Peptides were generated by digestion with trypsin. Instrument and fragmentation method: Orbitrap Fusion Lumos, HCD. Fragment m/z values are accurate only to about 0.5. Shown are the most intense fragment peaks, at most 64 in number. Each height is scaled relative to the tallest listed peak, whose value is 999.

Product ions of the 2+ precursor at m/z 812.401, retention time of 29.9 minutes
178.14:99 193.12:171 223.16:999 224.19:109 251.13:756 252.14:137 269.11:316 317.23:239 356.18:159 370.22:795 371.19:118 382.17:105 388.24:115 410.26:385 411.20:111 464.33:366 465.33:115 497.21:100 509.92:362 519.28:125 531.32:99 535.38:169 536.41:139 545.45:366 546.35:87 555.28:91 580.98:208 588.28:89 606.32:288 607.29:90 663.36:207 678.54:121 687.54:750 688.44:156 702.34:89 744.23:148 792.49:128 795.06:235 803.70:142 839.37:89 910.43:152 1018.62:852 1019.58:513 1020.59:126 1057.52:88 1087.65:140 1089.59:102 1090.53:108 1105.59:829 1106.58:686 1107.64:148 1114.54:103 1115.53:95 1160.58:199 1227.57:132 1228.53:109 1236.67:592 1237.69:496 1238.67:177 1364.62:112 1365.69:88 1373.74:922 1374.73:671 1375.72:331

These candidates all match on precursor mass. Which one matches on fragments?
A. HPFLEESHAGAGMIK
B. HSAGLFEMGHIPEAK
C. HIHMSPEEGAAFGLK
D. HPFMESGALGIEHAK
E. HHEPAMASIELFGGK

Answer: C

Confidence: 99%
Ion assignments:
m/z 317.23: y3
m/z 464.33: y4
m/z 535.38: y5
m/z 663.36: y7
m/z 792.49: y8
m/z 1018.62: y10
m/z 1105.59: y11
m/z 1236.67: y12
m/z 1373.74: y13
m/z 687.54: y13++
m/z 251.13: b2
m/z 388.24: b3
m/z 519.28: b4
m/z 1089.59: b10
m/z 545.45: b10++
m/z 1160.58: b11
m/z 580.98: b11++
m/z 1364.62: b13
m/z 678.54: y13-H2O++
m/z 370.22: b3-H2O
m/z 588.28: b5-H2O
m/z 223.16: a2
m/z 509.92: y10++ or b9++
m/z 606.32: b5 or y6
m/z 803.70: parent-H2O++
m/z 371.19: b3-H2O iso1
m/z 465.33: y4 iso1
m/z 1019.58: y10 iso1
m/z 1106.58: y11 iso1
m/z 1237.69: y12 iso1
m/z 1365.69: b13 iso1
m/z 1374.73: y13 iso1